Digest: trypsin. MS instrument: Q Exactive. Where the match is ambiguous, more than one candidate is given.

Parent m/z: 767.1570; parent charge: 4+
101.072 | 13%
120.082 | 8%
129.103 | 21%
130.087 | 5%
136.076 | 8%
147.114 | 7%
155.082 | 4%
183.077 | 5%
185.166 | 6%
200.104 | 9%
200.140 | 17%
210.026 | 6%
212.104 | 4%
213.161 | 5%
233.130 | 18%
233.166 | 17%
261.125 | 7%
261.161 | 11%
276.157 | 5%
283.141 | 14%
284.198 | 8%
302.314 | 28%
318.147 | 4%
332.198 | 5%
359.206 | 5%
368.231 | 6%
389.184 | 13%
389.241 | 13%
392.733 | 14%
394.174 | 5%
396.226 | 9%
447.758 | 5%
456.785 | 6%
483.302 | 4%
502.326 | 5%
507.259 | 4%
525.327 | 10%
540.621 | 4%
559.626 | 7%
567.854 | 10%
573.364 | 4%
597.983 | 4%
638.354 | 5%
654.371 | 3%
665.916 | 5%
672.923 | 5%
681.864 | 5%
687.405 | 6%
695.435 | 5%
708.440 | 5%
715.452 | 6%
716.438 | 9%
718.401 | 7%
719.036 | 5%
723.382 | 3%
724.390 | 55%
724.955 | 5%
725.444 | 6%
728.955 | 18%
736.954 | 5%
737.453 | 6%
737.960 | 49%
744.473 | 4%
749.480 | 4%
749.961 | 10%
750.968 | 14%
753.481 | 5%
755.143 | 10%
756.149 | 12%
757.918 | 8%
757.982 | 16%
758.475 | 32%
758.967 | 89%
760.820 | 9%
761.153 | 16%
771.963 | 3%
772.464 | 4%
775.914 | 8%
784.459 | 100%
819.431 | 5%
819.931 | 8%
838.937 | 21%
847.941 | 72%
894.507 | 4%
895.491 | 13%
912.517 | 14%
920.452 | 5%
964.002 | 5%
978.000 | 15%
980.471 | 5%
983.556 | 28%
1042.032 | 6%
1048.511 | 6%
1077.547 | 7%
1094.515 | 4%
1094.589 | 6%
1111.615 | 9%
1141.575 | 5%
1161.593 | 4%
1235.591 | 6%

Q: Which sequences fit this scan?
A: FIAKPC[Carbamidomethyl]ALHVGIQDSGPYQAQPNAILEK
Assignment confidence: firm
Competing matches: none

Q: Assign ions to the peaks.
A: 784.459 = y_7; 847.941 = b_16 2+; 983.556 = y_9; 129.103 = y_1-H2O; 838.937 = b_16-H2O 2+; 233.166 = a_2; 978.000 = b_18 2+; 392.733 = y_7 2+; 912.517 = y_8; 283.141 = internal PNA; 389.241 = y_3; 101.072 = immonium Q; 389.184 = internal PYQ; 895.491 = y_8-NH3; 261.161 = b_2; 396.226 = internal PNAI; 1111.615 = y_10; 136.076 = immonium Y; 120.082 = immonium F; 819.931 = b_15 2+ isotope; 775.914 = b_14 2+; 718.401 = b_13 2+; 147.114 = y_1; 1077.547 = b_20 2+; 1094.589 = y_10-NH3; 1042.032 = b_19 2+; 687.405 = y_6; 819.431 = b_15 2+; 276.157 = y_2; 130.087 = y_1-NH3; 332.198 = b_3; 502.326 = y_4; 638.354 = internal PNAILE; 1141.575 = b_21 2+; 447.758 = y_8-H2O 2+; 573.364 = y_5; 318.147 = internal GPY; 597.983 = b_17 3+; 894.507 = y_8-H2O; 654.371 = b_12 2+